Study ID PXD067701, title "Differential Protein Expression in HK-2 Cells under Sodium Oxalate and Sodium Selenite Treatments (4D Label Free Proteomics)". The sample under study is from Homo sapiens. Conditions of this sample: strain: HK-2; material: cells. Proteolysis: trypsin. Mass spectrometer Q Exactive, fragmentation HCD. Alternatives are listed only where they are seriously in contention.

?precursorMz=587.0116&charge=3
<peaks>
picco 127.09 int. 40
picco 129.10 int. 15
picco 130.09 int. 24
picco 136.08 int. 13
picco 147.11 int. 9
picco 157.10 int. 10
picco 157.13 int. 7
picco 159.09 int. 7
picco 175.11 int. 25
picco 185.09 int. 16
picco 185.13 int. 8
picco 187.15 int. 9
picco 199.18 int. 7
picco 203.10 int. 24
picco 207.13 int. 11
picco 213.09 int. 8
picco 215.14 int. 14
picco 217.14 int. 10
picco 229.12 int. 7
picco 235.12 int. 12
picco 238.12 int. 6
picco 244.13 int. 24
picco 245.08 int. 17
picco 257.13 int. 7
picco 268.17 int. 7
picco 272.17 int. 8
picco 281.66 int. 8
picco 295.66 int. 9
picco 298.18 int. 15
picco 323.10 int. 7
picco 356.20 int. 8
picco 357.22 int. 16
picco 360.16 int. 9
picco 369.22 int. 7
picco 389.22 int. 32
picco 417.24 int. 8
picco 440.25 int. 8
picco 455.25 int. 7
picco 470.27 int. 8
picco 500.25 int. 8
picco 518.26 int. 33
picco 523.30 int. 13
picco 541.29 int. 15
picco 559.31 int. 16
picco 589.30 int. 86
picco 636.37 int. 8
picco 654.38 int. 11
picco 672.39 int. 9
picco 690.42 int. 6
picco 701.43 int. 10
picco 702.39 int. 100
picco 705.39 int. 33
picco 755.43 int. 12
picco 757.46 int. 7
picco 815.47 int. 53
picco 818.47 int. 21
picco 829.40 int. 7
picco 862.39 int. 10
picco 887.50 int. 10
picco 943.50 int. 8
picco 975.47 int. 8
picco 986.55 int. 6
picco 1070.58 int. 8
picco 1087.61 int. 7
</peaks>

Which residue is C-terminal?
K (lysine).

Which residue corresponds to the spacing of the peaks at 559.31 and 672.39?
Difference 113.08, in line with leucine or isoleucine (L/I) (residue mass 113.08).

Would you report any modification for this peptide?
Yes, it is modified: carbamylation on K9.

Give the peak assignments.
129.10 (y1-H2O), 130.09 (y1-NH3), 147.11 (y1), 157.13 (internal AI-CO), 175.11 (a2), 185.09 (b2-H2O), 185.13 (internal AI), 187.15 (internal TL-CO), 203.10 (b2), 215.14 (internal TL), 244.13 (internal TAA), 298.18 (b3-H2O), 357.22 (internal LTAA), 389.22 (y5), 417.24 (b4), 470.27 (b5-H2O), 500.25 (y6-H2O), 518.26 (y6), 541.29 (b6-H2O), 559.31 (b6), 589.30 (y7), 636.37 (y13++), 654.38 (b7-H2O), 672.39 (b7), 702.39 (y8), 755.43 (b8-H2O), 815.47 (y9), 986.55 (y10), 1070.58 (y11-NH3), 1087.61 (y11)

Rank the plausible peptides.
TTLTAAITK(carb)ILAEGGGAK
Conf.: very likely, 90%

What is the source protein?
Elongation factor Tu, mitochondrial (TUFM, P49411), residues 74 to 91.

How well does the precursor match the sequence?
Taking 587.0035 as the calculated m/z, the error equals +13.8 ppm.

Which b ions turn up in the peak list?
b2, b4, b6 and b7.

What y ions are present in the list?
y1, y5, y6, y7, y8, y9, y10, y11 and y13.